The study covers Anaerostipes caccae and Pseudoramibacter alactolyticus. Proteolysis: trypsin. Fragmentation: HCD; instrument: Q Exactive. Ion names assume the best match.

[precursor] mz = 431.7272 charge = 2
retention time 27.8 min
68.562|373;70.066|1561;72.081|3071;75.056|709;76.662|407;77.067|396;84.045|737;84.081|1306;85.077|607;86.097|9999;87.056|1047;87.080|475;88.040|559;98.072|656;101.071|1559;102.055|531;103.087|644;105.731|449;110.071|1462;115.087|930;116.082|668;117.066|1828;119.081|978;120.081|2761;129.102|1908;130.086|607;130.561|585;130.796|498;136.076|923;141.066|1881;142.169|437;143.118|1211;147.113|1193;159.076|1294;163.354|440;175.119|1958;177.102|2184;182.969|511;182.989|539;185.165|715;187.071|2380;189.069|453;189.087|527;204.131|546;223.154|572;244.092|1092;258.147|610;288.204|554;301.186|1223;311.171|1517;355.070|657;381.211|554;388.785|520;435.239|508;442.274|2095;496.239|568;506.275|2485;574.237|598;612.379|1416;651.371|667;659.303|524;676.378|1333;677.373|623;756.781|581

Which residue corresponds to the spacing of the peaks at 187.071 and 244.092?
Measured gap 57.021 versus residue mass 57.021: a match to glycine (G).

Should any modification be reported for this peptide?
Yes, the peptide is modified: oxidation on M6.

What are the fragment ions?
imm. L/I at 86.097; imm. D at 88.040; a2 at 159.076; y1 at 175.119; b2 at 187.071; b3 at 244.092; y2 at 288.204; y3 at 435.239; y4-CH4SO at 442.274; y4 at 506.275; y6-CH4SO at 612.379; y6 at 676.378

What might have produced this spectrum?
ADGLAM[+15.9949]LR
Probability correct: 0.99